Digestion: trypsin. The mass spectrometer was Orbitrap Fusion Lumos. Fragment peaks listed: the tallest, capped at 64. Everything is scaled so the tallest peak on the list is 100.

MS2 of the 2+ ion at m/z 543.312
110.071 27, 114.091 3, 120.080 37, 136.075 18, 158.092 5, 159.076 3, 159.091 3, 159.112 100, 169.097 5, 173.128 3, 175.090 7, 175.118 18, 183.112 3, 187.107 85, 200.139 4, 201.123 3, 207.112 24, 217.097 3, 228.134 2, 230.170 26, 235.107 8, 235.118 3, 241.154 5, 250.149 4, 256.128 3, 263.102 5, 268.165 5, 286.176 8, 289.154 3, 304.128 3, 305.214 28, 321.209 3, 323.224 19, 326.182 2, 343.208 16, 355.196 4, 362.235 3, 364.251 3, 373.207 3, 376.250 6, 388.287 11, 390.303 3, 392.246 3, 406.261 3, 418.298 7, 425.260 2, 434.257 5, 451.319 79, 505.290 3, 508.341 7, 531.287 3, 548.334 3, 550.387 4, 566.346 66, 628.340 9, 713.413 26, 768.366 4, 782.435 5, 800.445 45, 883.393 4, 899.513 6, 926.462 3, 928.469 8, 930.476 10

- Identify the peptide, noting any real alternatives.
  SVVSFDK[+304.2071]
P(correct): 0.98

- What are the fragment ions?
  120.080	imm(F)
159.112	a2
169.097	b2-H2O
187.107	b2
207.112	int SF-CO
217.097	int SF-H2O
235.107	int SF
263.102	int FD
268.165	b3-H2O
286.176	b3
305.214	whole tag
355.196	b4-H2O
373.207	b4
451.319	y1
548.334	y2-H2O
566.346	y2
713.413	y3
782.435	y4-H2O
800.445	y4
899.513	y5

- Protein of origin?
  Scaffold attachment factor B1 (Safb, D3YXK2), residues 623 to 629.

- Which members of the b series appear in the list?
  b2, b3 and b4.